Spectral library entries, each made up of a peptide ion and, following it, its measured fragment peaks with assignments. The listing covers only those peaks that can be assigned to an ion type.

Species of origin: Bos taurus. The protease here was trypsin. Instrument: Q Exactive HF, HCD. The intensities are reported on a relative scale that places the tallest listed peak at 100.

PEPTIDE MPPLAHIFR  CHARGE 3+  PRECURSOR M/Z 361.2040
120.080	10	Imm-F
158.093	19	y1-17
175.119	100	y1
286.666	3	y4^2
315.165	8	b6-18^2
322.186	5	y2
427.256	9	y7^2
435.272	4	y3
475.778	5	y8^2
572.330	7	y4
643.367	15	y5
756.453	7	y6
853.510	11	y7
Match probability: 0.99

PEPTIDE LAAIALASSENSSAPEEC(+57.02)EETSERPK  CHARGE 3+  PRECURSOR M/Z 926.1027
147.112	5	y1
157.134	25	a2
185.128	47	b2
244.167	5	y2
256.166	87	b3
298.212	6	internal IAL
327.203	41	internal AAIA
341.254	21	a4
369.249	18	b4
400.264	7	y3
440.286	33	b5
553.372	5	b6
616.341	8	y5
717.394	7	y6
745.820	18	y12^2
824.867	5	y14^2
846.435	6	y7
1033.444	10	y18^2
1067.949	6	y19-18^2
1076.953	30	y19^2
1103.476	6	y20-18^2
1103.964	8	y20-17^2
1112.465	27	y20^2
1135.510	12	y9
1169.021	19	y21^2
1204.532	28	y22^2
1264.558	11	y10
1473.612	7	y12-17
1490.640	100	y12
1561.687	21	y13
1648.716	17	y14
1735.754	8	y15
Match probability: 0.99